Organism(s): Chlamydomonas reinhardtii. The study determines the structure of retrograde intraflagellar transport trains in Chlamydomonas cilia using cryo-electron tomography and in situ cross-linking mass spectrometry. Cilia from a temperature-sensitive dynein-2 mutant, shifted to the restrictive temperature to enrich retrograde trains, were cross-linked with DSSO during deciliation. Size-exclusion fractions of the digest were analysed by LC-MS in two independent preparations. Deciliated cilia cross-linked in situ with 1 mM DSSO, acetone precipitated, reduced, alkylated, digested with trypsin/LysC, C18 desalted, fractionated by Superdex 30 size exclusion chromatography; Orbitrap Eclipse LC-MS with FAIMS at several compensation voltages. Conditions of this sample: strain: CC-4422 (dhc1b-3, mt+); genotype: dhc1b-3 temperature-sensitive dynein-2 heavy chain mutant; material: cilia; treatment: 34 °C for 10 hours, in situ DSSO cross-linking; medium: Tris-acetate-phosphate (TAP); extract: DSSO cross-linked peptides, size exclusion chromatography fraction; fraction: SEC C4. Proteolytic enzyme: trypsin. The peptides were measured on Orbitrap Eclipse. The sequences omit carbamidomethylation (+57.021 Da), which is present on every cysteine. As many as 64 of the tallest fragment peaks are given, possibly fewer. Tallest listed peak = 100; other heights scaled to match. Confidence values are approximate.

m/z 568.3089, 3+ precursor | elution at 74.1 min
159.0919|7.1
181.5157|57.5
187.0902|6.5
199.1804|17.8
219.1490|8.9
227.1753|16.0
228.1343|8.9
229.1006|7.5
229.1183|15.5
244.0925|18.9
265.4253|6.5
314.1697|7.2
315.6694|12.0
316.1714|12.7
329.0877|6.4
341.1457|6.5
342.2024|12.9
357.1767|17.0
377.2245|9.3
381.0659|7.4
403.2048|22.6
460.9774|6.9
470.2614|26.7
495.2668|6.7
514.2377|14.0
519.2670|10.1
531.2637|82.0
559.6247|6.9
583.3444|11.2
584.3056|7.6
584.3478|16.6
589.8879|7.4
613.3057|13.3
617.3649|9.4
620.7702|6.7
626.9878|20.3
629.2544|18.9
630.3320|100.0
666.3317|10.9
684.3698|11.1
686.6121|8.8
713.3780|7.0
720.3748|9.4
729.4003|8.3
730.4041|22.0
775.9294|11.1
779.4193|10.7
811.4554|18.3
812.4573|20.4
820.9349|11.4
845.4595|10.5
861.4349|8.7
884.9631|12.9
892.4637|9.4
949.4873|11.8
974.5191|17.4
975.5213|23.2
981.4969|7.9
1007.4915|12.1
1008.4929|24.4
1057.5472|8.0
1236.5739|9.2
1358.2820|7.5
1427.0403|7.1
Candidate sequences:
1) IIDQLIDYVVQNNR (prob. 99%)
Mods: none
Formula: C75H123N21O24
Precursor error: -0.1 ppm
Matched intensity: 47%
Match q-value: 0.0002
Source protein: EF-hand domain-containing protein (CHLRE_16g652400v5, A0A2K3CSY2)
Position in protein: 847-860
Organism: Chlamydomonas reinhardtii
Neutral mass: 1701.905 Da
Peak assignments: 199.1804 [a2] | 227.1753 [b2] | 228.1343 [int VQ] | 229.1183 [int ID] | 244.0925 [int DQ] | 315.6694 [y5^2+] | 342.2024 [b3] | 357.1767 [int IDQ] | 403.2048 [y3] | 470.2614 [b4] | 514.2377 [y4-NH3] | 531.2637 [y4] | 583.3444 [b5] | 613.3057 [y5-NH3] | 630.3320 [y5] | 729.4003 [y6] | 811.4554 [b7] | 892.4637 [y7] | 974.5191 [b8] | 1007.4915 [y8]